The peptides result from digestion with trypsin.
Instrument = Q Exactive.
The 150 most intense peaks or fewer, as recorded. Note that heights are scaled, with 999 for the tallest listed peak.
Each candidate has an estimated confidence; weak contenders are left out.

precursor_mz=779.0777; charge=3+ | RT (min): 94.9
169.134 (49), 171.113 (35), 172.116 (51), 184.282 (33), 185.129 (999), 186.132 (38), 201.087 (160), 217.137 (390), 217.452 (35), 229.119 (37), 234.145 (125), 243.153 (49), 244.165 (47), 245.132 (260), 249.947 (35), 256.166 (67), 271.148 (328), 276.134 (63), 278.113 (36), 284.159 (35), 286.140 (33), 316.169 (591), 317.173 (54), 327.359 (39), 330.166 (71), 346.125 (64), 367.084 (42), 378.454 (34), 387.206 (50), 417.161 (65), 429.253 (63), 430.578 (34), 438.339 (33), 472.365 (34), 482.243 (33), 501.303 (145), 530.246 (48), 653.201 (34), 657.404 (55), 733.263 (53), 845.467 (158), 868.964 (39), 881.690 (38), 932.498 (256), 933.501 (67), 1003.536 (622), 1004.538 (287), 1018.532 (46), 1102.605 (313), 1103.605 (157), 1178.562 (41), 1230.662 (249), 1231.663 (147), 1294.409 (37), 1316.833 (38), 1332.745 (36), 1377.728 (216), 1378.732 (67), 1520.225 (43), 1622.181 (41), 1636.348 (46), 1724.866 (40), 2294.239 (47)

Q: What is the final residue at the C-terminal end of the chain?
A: K, that is, lysine.

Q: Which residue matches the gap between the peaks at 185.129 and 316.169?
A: The interval measures 131.040 and matches methionine (M), residue mass 131.040.

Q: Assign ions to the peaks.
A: {"234.145": "y2 +SK", "501.303": "y5 +PAV", "657.404": "y6 +R", "845.467": "y8 +GM", "932.498": "y9 +S", "1003.536": "y10 +A", "1102.605": "y11 +V", "1230.662": "y12 +Q", "1377.728": "y13 +F", "185.129": "b2 +AL", "316.169": "b3 +M", "429.253": "b4 +L", "171.113": "VA internal", "201.087": "AE internal", "217.137": "LM-CO internal", "229.119": "DL internal", "245.132": "LM internal", "276.134": "FQ internal", "330.166": "TDL internal", "346.125": "ETD internal", "417.161": "AETD internal", "186.132": "b2 13C", "317.173": "b3 13C", "933.501": "y9 13C", "1004.538": "y10 13C", "1103.605": "y11 13C", "1231.663": "y12 13C", "1378.732": "y13 13C"}

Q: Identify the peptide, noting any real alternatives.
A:
#1 ALMLAETDLFQVASGMRPAVSK (near certain)

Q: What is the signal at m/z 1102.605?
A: Peak at m/z 1102.605, assigned y11: the last 11 residues (VASGMRPAVSK), charge 1+.

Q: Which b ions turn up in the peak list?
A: b2, b3 and b4.

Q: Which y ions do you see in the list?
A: y2, y5, y6, y8, y9, y10, y11, y12 and y13.

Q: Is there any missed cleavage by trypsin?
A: The peptide contains none.